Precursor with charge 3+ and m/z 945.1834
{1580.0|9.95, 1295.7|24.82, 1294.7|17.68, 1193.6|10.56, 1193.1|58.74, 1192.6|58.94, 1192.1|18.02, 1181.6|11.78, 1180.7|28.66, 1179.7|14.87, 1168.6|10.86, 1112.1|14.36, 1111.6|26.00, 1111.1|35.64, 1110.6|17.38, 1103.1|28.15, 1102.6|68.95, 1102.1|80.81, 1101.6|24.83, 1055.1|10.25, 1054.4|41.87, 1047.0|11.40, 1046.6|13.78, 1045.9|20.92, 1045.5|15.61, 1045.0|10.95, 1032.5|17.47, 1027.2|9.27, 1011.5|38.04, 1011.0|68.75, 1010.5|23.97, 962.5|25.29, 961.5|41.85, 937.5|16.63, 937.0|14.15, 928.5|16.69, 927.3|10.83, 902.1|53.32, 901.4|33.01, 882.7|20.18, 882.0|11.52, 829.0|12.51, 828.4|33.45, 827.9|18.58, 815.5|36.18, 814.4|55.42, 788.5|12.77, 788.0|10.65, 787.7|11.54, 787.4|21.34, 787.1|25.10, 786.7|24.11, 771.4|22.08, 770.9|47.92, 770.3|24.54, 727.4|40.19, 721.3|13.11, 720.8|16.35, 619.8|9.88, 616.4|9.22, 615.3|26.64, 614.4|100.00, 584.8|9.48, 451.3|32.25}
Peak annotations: y1 +K[TMTpro] at 451.3 | y2 +Y at 614.4 | y3 +L at 727.4 | y5 +FS at 961.5 | y6 +A at 1032.5 | y7 +F at 1179.7 | y8 +D at 1294.7 | b9 at 1168.6 | b9²⁺ at 584.8 | b12²⁺ +SAN at 720.8 | b13²⁺ +V at 770.3 | b14²⁺ +D at 828.4 | b15²⁺ +F at 901.4 | b16²⁺ +A at 937.5 | b18²⁺ +FS at 1054.4 | b19²⁺ +L at 1111.1 | b20²⁺ +Y at 1192.6 | b18-H2O²⁺ at 1045.0 | b19-H2O²⁺ at 1101.6 | y4 or b5 at 814.4 | y16²⁺ or b17²⁺ at 1010.5 | y2 M+1 at 615.3 | y5 M+1 at 962.5
Best hit: [TMTpro]-GTHVDLGLASANVDFAFSLYK[TMTpro], near certain, 99%
Elemental formula: C118[13C]14H203N27[15N]4O37
Calculated monoisotopic mass: 2832.5307 Da
Mass error: -0.8 ppm
Share of listed intensity explained: 42%
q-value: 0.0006
Observed mass: 2832.528 Da

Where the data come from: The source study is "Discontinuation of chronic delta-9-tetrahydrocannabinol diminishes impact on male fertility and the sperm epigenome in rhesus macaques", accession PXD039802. Sample origin: Macaca mulatta. Conditions of this sample: run type: fraction series; material: seminal fluid; mixed conditions: pre-THC, moderate THC, heavy THC and post-discontinuation samples plus pooled reference. Enzyme: trypsin. Data were collected on Orbitrap Fusion. Fragment masses are of low resolution, good to about 0.5 m/z.